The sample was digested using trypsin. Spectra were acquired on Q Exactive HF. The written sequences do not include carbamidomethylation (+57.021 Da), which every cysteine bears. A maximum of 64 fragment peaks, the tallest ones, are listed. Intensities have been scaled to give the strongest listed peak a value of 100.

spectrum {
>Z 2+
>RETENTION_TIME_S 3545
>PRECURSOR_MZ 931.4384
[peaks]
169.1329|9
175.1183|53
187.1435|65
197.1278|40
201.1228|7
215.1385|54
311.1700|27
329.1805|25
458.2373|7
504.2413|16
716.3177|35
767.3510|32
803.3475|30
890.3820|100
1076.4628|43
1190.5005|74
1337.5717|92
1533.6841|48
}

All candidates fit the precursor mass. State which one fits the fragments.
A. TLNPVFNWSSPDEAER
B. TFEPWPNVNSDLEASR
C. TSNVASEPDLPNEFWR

Choose A, TLNPVFNWSSPDEAER.

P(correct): 0.99
Peak identities: y1 at 175.1183, a2 at 187.1435, b2-H2O at 197.1278, b2 at 215.1385, b3-H2O at 311.1700, b3 at 329.1805, internal NPVF at 458.2373, y4 at 504.2413, y6 at 716.3177, y13^2 at 767.3510, y7 at 803.3475, y8 at 890.3820, y9 at 1076.4628, y10 at 1190.5005, y11 at 1337.5717, y13 at 1533.6841